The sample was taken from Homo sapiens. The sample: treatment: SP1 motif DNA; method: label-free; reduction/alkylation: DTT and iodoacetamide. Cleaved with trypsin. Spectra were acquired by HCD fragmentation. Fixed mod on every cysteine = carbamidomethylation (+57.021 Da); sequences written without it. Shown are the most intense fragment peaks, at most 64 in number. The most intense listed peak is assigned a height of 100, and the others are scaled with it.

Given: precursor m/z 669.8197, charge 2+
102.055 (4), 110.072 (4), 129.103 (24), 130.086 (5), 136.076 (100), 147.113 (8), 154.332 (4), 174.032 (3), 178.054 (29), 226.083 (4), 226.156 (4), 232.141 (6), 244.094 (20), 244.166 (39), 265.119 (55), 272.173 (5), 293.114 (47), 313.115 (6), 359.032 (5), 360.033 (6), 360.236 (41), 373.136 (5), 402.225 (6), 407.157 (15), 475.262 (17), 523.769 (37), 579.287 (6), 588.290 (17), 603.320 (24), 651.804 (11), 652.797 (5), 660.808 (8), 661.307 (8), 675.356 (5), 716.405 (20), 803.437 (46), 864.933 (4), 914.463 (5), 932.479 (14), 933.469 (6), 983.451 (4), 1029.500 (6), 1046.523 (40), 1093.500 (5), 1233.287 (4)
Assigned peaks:
mz,ion
147.113,y1
360.236,y3
475.262,y4
603.320,y5
716.405,y6
803.437,y7
402.225,y7²⁺
932.479,y8
1046.523,y9
523.769,y9²⁺
588.290,y10²⁺
293.114,b2
407.157,b3
129.103,y1-H2O
130.086,y1-NH3
914.463,y8-H2O
1029.500,y9-NH3
579.287,y10-H2O²⁺
265.119,a2
660.808,parent-H2O²⁺
661.307,parent-NH3²⁺
226.083,int(EN-H2O)
244.094,int(EN)
373.136,int(ENE)
102.055,imm E
136.076,imm Y
Match: YENESLQN[+0.9840]GRK 99%
Formula: C55H87N17O22; Calculated mass: 1337.6212 Da; Error: +2.8 ppm; Explained intensity: 79%; Bond coverage: 9 of 10; Taxon: Homo sapiens; Measured neutral mass: 1337.625 Da; Order taken from the database: G9-R10